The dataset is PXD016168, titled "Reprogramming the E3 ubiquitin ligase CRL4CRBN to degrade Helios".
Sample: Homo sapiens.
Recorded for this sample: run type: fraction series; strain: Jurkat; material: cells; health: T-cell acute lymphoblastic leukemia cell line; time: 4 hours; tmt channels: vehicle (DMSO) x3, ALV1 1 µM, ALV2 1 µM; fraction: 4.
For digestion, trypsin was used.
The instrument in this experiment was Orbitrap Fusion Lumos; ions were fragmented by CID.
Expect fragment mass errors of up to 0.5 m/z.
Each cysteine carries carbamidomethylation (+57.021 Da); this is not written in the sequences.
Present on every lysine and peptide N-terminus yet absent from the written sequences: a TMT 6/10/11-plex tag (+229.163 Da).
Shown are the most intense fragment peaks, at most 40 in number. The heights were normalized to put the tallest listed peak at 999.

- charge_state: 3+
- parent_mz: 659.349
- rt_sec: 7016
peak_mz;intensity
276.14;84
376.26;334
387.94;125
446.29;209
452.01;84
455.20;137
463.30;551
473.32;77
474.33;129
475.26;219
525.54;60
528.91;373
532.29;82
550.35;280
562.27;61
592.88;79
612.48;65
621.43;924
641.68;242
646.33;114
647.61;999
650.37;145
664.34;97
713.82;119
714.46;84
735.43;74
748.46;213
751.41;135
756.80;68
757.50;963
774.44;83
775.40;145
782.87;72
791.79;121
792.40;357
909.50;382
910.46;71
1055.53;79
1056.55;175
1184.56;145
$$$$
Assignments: y3++ (276.14), y1 (376.26), y2-NH3 (446.29), b6++ (455.20), y2 (463.30), b7++ (528.91), y3-H2O (532.29), y3 (550.35), b8++ (592.88), b9-H2O++ (612.48), b9++ (621.43), y4-H2O (646.33), b3 (650.37), y4 (664.34), b11++ (713.82), y5 (735.43), b12-H2O++ (748.46), b4 (751.41), b12++ (757.50), y6-H2O (774.44), y6-NH3 (775.40), b13-H2O++ (791.79), y6 (792.40), b6 (909.50), b6 13C (910.46), b7 (1056.55), b8 (1184.56)
Hits:
* CFLTSAFQGANSSK (99%)
Modifications: only the fixed ones
Monoisotopic mass: 1975.0239 Da
Explained intensity: 74%
Source protein: Rho GTPase-activating protein 25 (ARHGAP25, P42331)
Residues: 448-461
Neutral mass: 1975.025 Da